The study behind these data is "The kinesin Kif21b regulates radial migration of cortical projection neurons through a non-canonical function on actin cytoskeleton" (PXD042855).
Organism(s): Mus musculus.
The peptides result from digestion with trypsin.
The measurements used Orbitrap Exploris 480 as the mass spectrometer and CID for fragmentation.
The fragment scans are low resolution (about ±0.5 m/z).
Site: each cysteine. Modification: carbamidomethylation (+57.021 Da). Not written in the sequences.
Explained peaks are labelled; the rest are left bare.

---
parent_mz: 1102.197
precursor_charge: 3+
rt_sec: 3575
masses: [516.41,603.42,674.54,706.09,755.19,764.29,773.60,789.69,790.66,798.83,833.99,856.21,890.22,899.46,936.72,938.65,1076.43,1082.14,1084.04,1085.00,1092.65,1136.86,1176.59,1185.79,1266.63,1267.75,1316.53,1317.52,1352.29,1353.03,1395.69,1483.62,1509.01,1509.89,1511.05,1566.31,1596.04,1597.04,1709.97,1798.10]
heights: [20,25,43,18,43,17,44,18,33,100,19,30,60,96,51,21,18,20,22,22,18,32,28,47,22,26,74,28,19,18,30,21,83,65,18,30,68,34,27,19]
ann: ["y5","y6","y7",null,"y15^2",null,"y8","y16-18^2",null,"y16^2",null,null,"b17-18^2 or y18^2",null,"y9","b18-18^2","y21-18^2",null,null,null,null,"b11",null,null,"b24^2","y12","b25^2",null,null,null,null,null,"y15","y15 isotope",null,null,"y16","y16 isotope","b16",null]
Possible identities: {"AITSAQGEHQINQM[Oxidation]ALSPSGSMLYVASGNAVR": 0.90}
Elemental formula: C138H226N42O48S2 | Calculated monoisotopic mass: 3303.5976 Da | Intensity explained: 61% | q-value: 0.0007 | Protein match: Kinesin-like protein KIF21B (Kif21b, Q9QXL1) | Residues: 1407-1438 | Species: Mus musculus | Neutral mass: 3303.569 Da | Residues the ladder does not order: A1-I11, N12-L16, P18-G20, S21-L23, G28-R32